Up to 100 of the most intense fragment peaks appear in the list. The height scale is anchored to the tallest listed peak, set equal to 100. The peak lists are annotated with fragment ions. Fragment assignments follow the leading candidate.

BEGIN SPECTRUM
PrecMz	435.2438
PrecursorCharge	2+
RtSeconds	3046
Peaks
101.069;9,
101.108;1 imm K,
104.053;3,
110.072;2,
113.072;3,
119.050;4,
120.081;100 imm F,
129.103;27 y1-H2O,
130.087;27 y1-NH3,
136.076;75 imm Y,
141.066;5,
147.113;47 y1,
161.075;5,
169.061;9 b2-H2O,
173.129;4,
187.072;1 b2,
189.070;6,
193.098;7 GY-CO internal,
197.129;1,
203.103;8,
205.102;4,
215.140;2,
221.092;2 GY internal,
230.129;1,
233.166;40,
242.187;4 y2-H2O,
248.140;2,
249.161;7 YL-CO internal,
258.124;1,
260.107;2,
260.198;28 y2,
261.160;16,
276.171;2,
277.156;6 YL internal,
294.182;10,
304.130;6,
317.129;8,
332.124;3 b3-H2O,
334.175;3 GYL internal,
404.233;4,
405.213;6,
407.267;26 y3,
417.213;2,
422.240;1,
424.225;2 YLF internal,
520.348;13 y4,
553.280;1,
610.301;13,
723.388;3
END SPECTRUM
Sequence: EGYLFLK
Reliability: very strong
Modified residues: none
Intensity explained: 69%
Cleavages seen: 5 of 6
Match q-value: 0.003
Measured neutral mass: 868.473 Da
Looks chimeric with: FLGMQFK (2+), giving b2 261.160, y2 294.182, y3 422.240, y4 553.280, y5 610.301, y6 723.388

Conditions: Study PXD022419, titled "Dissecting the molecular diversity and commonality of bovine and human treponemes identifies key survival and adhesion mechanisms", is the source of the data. Sample conditions: material: cell pellet. Proteins were cut into peptides with trypsin. Recorded on Q Exactive.